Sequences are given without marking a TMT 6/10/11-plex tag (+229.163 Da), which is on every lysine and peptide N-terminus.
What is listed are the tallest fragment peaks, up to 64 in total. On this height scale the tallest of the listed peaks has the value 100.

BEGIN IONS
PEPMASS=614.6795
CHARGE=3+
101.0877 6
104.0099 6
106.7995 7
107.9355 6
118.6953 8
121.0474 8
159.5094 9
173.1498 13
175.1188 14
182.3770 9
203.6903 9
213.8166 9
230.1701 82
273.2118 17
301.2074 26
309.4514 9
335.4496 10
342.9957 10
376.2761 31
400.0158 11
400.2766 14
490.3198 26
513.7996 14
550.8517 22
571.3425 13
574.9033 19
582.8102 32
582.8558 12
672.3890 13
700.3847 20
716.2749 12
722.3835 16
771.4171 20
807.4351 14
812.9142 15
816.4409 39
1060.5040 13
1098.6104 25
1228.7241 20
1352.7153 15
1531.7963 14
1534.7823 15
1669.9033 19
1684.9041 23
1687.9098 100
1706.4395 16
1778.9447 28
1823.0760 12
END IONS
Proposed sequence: AVNGEAVRPGGDNK
Confidence: near certain, 99%
PTMs: only the fixed ones; Chemical formula: C72[13C]8H134N22[15N]2O25; Theoretical neutral mass: 1841.0161 Da; Mass error: +0.3 ppm; Share of listed intensity explained: 37%; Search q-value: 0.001
Peak assignments: 376.2761 = y1, 490.3198 = y2, 816.4409 = y6, 301.2074 = b1, 400.2766 = b2, 571.3425 = b4, 700.3847 = b5, 771.4171 = b6, 513.7996 = b8++, 1352.7153 = b12, 273.2118 = a1, 672.3890 = a5, 230.1701 = whole tag

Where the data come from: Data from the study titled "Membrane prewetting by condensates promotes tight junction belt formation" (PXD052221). Sample origin: Canis lupus familiaris. Experimental condition: strain: MDCK-II. The proteins had been digested by trypsin. MS used: Orbitrap Fusion Lumos.